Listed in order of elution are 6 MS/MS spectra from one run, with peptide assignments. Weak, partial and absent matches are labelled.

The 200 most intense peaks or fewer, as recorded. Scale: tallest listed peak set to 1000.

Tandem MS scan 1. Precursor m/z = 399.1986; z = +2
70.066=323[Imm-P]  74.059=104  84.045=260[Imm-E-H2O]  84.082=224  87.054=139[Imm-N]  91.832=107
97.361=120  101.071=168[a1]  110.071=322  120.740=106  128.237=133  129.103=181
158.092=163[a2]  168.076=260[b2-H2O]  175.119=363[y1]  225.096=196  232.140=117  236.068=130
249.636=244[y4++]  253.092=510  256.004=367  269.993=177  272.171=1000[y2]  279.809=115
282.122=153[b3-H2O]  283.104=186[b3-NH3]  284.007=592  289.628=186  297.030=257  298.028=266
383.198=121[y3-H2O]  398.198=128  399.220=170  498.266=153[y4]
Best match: QGNPEPR [weak]

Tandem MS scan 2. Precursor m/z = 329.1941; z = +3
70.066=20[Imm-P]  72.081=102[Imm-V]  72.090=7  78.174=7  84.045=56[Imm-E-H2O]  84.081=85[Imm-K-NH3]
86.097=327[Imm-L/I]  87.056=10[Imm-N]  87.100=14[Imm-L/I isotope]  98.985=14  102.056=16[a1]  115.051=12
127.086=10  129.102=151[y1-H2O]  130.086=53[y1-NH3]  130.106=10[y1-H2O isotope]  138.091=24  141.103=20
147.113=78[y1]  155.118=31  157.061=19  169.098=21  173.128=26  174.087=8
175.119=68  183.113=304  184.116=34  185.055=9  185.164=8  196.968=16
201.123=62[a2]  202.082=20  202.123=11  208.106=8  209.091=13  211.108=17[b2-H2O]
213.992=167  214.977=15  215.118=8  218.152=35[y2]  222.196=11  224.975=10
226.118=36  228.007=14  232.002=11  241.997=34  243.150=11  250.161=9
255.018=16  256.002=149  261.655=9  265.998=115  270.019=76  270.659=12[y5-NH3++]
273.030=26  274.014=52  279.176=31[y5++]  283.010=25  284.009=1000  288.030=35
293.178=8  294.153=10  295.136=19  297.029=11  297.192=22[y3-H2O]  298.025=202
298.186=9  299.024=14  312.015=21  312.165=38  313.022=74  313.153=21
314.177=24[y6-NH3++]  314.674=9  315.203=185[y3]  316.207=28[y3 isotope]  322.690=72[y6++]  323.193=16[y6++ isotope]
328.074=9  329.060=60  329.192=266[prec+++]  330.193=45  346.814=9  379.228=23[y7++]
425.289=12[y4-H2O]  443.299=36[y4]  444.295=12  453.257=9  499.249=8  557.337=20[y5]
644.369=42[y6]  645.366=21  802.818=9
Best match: EVLSNKPAK [very strong]
Modified residues: none; Calculated monoisotopic mass: 984.5604 Da; Protein: Large ribosomal subunit protein uL3 (rplC, Q04MN6)

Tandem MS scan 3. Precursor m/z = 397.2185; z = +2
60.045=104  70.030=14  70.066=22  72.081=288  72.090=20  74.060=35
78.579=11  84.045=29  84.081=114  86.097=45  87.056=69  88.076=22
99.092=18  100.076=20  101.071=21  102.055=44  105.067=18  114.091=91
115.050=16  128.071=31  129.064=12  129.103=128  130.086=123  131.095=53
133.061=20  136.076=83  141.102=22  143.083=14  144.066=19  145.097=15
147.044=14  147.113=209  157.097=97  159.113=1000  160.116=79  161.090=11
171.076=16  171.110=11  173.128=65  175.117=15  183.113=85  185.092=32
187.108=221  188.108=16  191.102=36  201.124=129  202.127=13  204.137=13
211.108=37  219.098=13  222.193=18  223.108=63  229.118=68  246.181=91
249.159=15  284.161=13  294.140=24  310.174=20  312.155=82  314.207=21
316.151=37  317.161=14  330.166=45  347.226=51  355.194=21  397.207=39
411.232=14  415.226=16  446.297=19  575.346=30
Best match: unidentified

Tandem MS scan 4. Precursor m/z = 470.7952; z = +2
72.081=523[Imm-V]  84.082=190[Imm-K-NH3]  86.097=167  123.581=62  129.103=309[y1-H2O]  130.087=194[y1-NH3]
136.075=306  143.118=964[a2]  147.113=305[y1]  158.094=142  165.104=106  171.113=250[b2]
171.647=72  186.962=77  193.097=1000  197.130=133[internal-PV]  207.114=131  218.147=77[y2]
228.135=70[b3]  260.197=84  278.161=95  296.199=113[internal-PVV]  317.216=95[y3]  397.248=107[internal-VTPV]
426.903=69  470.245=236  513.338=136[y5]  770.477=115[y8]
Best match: AVGVTPVVAK [strong]
Modified residues: none; Calculated monoisotopic mass: 939.5753 Da; Protein: TrmH family RNA methyltransferase group 3 (SPD_1286, A0A0H2ZQV0)

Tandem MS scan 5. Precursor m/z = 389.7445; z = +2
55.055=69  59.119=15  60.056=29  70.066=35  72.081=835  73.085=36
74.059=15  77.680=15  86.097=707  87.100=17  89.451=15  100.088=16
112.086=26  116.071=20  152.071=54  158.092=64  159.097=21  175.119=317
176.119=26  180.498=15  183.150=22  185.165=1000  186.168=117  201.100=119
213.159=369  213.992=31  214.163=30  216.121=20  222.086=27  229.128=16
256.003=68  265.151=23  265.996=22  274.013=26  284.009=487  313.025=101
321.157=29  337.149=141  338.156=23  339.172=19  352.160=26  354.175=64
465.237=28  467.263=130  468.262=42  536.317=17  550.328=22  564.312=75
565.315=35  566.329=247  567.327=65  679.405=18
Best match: unknown

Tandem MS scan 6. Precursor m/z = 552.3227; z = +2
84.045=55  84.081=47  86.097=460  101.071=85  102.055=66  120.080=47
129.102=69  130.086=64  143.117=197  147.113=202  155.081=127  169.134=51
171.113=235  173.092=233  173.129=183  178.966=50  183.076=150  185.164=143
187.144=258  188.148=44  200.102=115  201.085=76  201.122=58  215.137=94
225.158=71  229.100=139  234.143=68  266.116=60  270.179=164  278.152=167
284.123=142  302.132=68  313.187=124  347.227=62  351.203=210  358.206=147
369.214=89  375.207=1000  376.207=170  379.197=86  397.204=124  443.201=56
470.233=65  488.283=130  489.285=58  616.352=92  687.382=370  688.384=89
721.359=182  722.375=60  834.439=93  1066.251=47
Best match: no confident match

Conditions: The study's record names Streptococcus pneumoniae TIGR4 and Streptococcus pneumoniae D39. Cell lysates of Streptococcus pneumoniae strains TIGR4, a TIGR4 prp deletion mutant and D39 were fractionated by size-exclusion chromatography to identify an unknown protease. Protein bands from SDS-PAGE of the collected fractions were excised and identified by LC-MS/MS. Conditions of this sample: strain: D39; genotype: wild type; material: cell lysate; extract: size-exclusion fractions 4-5, >10 kDa, SDS-PAGE band. Digestion protease: trypsin. The instrument in this experiment was Q Exactive HF; ions were fragmented by HCD.